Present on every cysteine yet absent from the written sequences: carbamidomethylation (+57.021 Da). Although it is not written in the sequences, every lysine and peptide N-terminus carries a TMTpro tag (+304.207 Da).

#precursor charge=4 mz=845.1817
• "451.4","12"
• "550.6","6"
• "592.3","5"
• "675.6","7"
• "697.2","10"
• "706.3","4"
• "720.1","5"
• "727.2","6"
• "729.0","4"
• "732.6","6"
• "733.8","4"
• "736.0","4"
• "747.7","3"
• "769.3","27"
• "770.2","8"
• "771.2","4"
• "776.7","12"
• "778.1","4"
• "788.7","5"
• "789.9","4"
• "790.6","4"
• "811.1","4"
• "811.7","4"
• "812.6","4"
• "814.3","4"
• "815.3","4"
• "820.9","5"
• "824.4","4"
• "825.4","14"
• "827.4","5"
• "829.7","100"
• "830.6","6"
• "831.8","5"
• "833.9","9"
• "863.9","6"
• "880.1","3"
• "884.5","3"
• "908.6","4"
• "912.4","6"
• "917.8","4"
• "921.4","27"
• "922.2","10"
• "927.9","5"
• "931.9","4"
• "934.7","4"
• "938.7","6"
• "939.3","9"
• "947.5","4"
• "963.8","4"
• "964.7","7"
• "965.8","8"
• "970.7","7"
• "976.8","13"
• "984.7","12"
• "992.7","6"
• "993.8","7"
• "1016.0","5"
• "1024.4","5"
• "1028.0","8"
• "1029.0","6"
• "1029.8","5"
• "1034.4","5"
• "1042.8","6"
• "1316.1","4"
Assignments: 697.2 = y9^2, 921.4 = y13^2, 970.7 = y14^2, 1028.0 = y15^2, 769.3 = b11^2, 984.7 = b15-18^2
Candidate: AVSIIECDMN[+0.9840]VDFDAPLGYKEPER
How sure: tentative
Close rivals: AVSIIECDMNVDFDAPLGYKEPER with an M+1 precursor [doubtful]

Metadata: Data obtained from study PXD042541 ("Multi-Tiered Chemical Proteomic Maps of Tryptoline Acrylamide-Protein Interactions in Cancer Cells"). Origin (species): Homo sapiens. Sample conditions: strain: Ramos; material: cells. Digestion of the proteins employed trypsin. The technique used to fragment the peptides was CID. Fragments were measured at unit resolution, so match them within 0.5 m/z.